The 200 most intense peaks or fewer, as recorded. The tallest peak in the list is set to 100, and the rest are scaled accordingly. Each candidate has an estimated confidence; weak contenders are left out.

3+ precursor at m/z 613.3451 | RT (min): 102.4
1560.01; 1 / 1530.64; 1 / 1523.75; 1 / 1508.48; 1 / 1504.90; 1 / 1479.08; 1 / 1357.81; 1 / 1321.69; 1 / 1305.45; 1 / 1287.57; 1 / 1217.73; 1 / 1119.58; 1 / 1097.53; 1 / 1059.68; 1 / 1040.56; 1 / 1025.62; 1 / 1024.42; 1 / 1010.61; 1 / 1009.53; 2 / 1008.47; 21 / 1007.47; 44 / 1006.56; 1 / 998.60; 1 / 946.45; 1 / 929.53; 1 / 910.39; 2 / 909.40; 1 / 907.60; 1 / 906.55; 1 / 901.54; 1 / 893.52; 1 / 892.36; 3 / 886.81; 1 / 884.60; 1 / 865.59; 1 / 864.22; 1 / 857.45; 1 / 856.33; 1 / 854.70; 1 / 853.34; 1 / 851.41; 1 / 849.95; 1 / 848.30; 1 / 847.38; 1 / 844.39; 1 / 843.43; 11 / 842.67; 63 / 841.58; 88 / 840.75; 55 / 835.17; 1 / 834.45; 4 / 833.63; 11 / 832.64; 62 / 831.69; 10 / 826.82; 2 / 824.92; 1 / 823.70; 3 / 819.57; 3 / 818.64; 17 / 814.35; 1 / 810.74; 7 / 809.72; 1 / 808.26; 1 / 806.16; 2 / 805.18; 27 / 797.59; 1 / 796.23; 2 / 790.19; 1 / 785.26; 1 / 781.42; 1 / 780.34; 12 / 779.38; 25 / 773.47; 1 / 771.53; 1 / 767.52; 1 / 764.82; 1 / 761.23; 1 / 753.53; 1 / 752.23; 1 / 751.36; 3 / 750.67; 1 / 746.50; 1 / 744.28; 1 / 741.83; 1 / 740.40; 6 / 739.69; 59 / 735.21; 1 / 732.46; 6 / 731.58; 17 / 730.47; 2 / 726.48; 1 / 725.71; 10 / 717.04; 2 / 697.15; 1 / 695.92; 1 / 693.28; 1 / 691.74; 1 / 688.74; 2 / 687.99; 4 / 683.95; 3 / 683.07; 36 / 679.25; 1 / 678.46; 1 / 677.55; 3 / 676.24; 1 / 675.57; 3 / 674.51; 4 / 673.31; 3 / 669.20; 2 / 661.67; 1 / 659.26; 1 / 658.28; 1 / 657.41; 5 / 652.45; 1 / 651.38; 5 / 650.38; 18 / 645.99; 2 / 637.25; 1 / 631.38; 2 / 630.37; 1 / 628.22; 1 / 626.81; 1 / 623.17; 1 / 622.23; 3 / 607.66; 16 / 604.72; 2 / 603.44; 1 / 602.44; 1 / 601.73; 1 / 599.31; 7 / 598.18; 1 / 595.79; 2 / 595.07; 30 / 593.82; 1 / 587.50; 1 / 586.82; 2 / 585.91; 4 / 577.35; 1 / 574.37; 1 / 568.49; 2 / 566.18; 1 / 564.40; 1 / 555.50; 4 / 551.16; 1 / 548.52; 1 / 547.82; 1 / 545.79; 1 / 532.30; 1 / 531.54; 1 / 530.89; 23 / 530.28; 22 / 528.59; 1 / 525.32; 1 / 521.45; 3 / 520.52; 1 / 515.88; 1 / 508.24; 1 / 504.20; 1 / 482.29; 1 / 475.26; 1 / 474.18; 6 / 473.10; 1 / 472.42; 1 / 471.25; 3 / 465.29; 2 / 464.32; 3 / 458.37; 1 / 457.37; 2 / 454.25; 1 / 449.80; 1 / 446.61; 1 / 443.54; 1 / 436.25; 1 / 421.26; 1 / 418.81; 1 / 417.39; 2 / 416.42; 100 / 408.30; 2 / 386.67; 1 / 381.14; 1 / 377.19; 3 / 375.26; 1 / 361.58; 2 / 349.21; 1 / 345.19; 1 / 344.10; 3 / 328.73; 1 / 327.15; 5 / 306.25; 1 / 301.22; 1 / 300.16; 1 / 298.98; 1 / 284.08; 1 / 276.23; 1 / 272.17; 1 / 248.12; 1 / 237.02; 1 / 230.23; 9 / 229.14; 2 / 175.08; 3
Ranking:
1) [TMT6plex]-FSGEELDK[TMT6plex]LWR [near certain, 99%]
Error: -0.3 ppm; Protein: Alpha-2-macroglobulin receptor-associated protein (LRPAP1, P30533); Precursor neutral mass: 1837.013 Da
Marked peaks:
m/z 175.08: y1
m/z 831.69: y4
m/z 416.42: y4++
m/z 530.28: y6++
m/z 595.07: y7++
m/z 687.99: y9++
m/z 731.58: y10++
m/z 377.19: b1
m/z 464.32: b2
m/z 650.38: b4
m/z 779.38: b5
m/z 892.36: b6
m/z 1007.47: b7
m/z 683.07: b8++
m/z 739.69: b9++
m/z 832.64: b10++
m/z 344.10: y2-NH3
m/z 585.91: y7-H2O++
m/z 730.47: b9-H2O++
m/z 607.66: precursor-H2O+++
m/z 651.38: b4 13C
m/z 780.34: b5 13C
m/z 893.52: b6 13C
m/z 1008.47: b7 13C

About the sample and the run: Sampled organism(s): Homo sapiens. Sample conditions: fraction: 18. Digestion protease: trypsin. Setup: Orbitrap Fusion Lumos, CID. Low-resolution MS/MS; allow 0.5 m/z on fragment masses.